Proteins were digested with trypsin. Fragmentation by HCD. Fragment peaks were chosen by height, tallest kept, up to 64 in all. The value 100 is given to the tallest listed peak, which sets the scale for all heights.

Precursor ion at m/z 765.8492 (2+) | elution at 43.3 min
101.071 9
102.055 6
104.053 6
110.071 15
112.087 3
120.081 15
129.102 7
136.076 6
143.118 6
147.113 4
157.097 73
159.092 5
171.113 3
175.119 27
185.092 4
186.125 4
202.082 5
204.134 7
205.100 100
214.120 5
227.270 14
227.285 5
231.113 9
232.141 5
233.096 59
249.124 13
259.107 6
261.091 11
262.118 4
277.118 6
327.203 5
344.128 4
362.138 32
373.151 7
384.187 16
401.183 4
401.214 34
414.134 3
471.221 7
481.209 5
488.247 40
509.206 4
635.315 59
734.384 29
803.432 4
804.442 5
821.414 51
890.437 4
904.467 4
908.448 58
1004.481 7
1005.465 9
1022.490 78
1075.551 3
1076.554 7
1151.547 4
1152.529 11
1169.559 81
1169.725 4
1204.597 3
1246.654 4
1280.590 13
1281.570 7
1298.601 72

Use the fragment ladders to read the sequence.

The precursor appears at m/z 765.8492 with charge 2+; its neutral mass is 1529.684 Da.

For the y series, read from the C-terminus and start from water plus a proton (19.018):
y1 175.119: +156.101 = R
y3 401.214: +226.095 = possibly E + P (order not shown)
y4 488.247: +87.033 = S
y5 635.315: +147.068 = F
y6 734.384: +99.069 = V
y7 821.414: +87.030 = S
y8 908.448: +87.034 = S
y9 1022.490: +114.042 = N
y10 1169.559: +147.069 = F
y11 1298.601: +129.042 = E
Delta mass, final y ion to intact peptide (MH+): 232.09 = possibly M + T (order not shown)

b series, read from the N-terminus, starting from a proton (1.007):
b2 233.096: +232.089 = possibly M + T (order not shown)
b3 362.138: +129.042 = E
b4 509.206: +147.068 = F

Together the steps give [gap 232.089]EFNSSVFS[gap 226.095]R, with each open stretch written as its mass.

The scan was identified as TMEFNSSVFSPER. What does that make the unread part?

TM accounts for the 232.089 gap (calc. 232.088).
PE accounts for the 226.095 gap (calc. 226.095).
The whole peptide comes to 1529.682 Da, against 1529.684 measured.

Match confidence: 99%
Marked peaks: 175.119 y1; 401.214 y3; 488.247 y4; 635.315 y5; 734.384 y6; 821.414 y7; 908.448 y8; 1022.490 y9; 1169.559 y10; 1298.601 y11; 233.096 b2; 362.138 b3; 509.206 b4; 384.187 y3-NH3; 471.221 y4-NH3; 890.437 y8-H2O; 1004.481 y9-H2O; 1005.465 y9-NH3; 1151.547 y10-H2O; 1152.529 y10-NH3; 1280.590 y11-H2O; 1281.570 y11-NH3; 344.128 b3-H2O; 205.100 a2; 481.209 a4; 157.097 internal-SP-CO; 185.092 internal-SP; 202.082 internal-NS; 249.124 internal-EF-CO; 259.107 internal-EF-H2O; 261.091 internal-ME; 262.118 internal-FN; 277.118 internal-EF; 102.055 imm E; 104.053 imm M; 112.087 imm R-NH3; 120.081 imm F